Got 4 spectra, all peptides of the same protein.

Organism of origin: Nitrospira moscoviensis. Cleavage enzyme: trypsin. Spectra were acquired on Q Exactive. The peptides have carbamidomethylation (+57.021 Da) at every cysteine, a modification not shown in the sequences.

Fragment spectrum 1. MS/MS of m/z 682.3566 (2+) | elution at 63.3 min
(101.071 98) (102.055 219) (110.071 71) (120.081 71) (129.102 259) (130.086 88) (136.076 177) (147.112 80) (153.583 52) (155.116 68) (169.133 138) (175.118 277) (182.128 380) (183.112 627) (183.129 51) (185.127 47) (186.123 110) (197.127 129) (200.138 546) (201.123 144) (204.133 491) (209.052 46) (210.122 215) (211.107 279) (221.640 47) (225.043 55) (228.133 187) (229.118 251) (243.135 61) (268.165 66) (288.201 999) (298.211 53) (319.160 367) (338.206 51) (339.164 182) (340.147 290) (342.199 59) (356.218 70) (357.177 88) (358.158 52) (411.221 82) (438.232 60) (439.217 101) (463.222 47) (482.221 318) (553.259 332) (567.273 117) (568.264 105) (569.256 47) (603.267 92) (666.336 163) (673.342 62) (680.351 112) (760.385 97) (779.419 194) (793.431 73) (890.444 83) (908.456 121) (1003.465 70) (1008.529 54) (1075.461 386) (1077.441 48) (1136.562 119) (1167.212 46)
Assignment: QVEVELLAYDGK 0.99
What each peak is: a1 (101.071); immonium E (102.055); y1-H2O (129.102); y1-NH3 (130.086); immonium Y (136.076); y1 (147.112); internal LA (185.127); y2-H2O (186.123); a2 (200.138); internal VE-CO (201.123); y2 (204.133); b2-H2O (210.122); b2-NH3 (211.107); b2 (228.133); internal VE (229.118); internal EL (243.135); internal LLA (298.211); y3 (319.160); internal ELL-H2O (338.206); b3-H2O (339.164); b3-NH3 (340.147); internal VEL (342.199); internal ELL (356.218); b3 (357.177); internal EVE (358.158); b4-H2O (438.232); b4-NH3 (439.217); y4 (482.221); y5 (553.259); b5-H2O (567.273); b5-NH3 (568.264); y6 (666.336); precursor-H2O++ (673.342); b6-H2O (680.351); y7 (779.419); y8 (908.456)

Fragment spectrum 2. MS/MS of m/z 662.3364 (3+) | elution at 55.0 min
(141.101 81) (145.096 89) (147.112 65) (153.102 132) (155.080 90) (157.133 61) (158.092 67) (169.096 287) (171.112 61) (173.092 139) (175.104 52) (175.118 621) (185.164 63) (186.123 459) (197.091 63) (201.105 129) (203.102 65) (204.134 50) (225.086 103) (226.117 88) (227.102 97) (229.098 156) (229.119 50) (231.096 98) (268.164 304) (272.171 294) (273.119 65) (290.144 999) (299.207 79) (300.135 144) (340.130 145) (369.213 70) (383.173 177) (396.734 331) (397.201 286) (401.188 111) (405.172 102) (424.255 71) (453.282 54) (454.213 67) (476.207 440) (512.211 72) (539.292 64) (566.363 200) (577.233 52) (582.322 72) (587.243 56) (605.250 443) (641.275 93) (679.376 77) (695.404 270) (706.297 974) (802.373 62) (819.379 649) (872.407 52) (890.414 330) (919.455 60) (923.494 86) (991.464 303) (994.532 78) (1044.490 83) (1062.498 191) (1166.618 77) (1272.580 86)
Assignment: IGKPAVEPMATALTEADDR 0.99
What each peak is: b3-H2O++ (141.101); internal AT-CO (145.096); b2-H2O (153.102); internal AT-H2O (155.080); y1-NH3 (158.092); internal PA (169.096); b2 (171.112); internal AT (173.092); y1 (175.118); internal GK (186.123); internal PM-CO (201.105); internal TE-CO (203.102); internal EP (227.102); internal PM (229.098); internal VE (229.119); internal TE (231.096); internal PAV (268.164); y2-NH3 (273.119); y2 (290.144); b3 (299.207); internal PMA (300.135); b8++ (396.734); y7-H2O++ (401.188); y3 (405.172); y4 (476.207); b11-H2O++ (539.292); b6 (566.363); y5-H2O (587.243); y5 (605.250); b7 (695.404); y6 (706.297); y7 (819.379); y8-H2O (872.407); y8 (890.414); b9 (923.494); y9 (991.464); b10 (994.532); y10-H2O (1044.490); y10 (1062.498); b12 (1166.618); y12-H2O (1272.580)

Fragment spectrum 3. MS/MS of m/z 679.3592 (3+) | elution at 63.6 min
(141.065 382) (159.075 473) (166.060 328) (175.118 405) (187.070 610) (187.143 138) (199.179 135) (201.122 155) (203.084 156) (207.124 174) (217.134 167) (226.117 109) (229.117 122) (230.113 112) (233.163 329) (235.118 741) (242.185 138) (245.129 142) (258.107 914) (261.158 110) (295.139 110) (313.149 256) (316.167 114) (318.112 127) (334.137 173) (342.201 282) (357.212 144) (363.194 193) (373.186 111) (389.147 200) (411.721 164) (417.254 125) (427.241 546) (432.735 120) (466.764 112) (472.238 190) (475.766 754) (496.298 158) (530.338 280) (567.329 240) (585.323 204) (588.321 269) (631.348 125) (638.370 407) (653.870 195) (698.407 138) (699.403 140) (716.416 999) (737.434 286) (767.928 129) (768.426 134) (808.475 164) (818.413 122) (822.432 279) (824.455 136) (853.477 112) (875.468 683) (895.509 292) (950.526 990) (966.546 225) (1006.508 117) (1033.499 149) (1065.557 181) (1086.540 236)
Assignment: ADAMLLDLKDPHWLNRK 0.99
What each peak is: a2 (159.075); b2 (187.070); internal LD-CO (201.122); internal AM (203.084); internal PH-CO (207.124); internal ML-CO (217.134); internal LD (229.117); a3 (230.113); internal PH (235.118); internal LK (242.185); internal ML (245.129); b3 (258.107); internal AML (316.167); internal DAM (318.112); internal LLD (342.201); internal DLK (357.212); b4 (389.147); y3 (417.254); y6++ (427.241); internal DLKD (472.238); y7++ (475.766); y4 (530.338); y9-H2O++ (588.321); y10++ (653.870); y5 (716.416); y12++ (767.928); y12++ iso1 (768.426); y6 (853.477); y7 (950.526); y8 (1065.557); b10 (1086.540)

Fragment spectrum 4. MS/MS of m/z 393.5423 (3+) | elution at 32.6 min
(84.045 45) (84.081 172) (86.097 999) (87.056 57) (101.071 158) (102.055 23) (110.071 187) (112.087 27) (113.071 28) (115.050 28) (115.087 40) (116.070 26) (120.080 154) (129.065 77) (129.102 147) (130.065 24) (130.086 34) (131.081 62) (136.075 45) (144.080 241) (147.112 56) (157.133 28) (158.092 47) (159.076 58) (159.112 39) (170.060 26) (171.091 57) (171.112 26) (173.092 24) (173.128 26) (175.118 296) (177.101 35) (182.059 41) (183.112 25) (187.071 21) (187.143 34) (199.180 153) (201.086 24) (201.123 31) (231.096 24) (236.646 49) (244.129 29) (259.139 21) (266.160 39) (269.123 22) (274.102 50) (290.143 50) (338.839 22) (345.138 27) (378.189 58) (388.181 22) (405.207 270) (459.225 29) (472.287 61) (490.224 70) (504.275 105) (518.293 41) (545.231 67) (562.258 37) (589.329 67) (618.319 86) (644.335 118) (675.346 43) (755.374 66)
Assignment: KDGFNLVTER 0.99
What each peak is: immonium E-H2O (84.045); immonium K-NH3 (84.081); immonium L/I (86.097); immonium N (87.056); immonium E (102.055); immonium R-NH3 (112.087); immonium F (120.080); y1-NH3 (158.092); internal VT-CO (173.128); y1 (175.118); internal VT-H2O (183.112); internal VT (201.123); internal TE (231.096); b2 (244.129); y3-NH3 (388.181); y3 (405.207); y4 (504.275); b5-NH3 (545.231); b5 (562.258); b6 (675.346)

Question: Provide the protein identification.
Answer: HEAT repeat domain-containing protein (NITMOv2_4495, A0A0K2GJ17).

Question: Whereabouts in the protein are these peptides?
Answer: KDGFNLVTER (20-29), QVEVELLAYDGK (39-50), ADAMLLDLKDPHWLNRK (101-117), IGKPAVEPMATALTEADDR (187-205).

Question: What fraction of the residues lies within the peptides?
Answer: The peptides include 58 of the 235 residues of the protein (25%).